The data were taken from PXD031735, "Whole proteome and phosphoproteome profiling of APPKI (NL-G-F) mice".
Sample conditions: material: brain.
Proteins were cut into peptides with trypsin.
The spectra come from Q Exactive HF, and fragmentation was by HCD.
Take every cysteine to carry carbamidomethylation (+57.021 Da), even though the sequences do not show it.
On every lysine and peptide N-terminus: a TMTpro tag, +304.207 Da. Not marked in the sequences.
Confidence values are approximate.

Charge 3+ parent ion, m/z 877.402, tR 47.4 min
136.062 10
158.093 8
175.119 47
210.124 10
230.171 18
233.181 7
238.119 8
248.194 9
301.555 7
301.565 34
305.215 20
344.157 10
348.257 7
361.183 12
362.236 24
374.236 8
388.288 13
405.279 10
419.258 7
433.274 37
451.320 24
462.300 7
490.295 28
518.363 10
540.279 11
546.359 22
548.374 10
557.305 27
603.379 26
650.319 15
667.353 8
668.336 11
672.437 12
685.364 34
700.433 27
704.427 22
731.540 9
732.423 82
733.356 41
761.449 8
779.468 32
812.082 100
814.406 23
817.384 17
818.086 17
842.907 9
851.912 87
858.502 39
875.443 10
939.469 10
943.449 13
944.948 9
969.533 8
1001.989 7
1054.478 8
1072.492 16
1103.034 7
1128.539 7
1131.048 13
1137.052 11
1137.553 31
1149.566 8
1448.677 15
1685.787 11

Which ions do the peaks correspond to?
y1	175.12
y3	361.18
y5	557.31
y6	685.36
y7	814.41
y8	943.45
y9	1072.49
y11(2+)	650.32
b1	362.24
b2	433.27
b3	546.36
b4	603.38
b5	732.42
y1-NH3	158.09
y3-NH3	344.16
y5-NH3	540.28
y6-H2O	667.35
y6-NH3	668.34
y9-H2O	1054.48
y13-H3PO4(2+)	733.36
b8-H3PO4	969.53
a2	405.28
a3	518.36
a5	704.43
intact tag	305.22

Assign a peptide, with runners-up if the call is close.
GALGEPS(+79.97)APS(+79.97)AREEEQPVGER 99%

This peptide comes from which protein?
Centriole, cilia and spindle-associated protein (Ccsap, Q8QZT2), residues 70 to 90.

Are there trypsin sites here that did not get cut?
1 missed: after R12.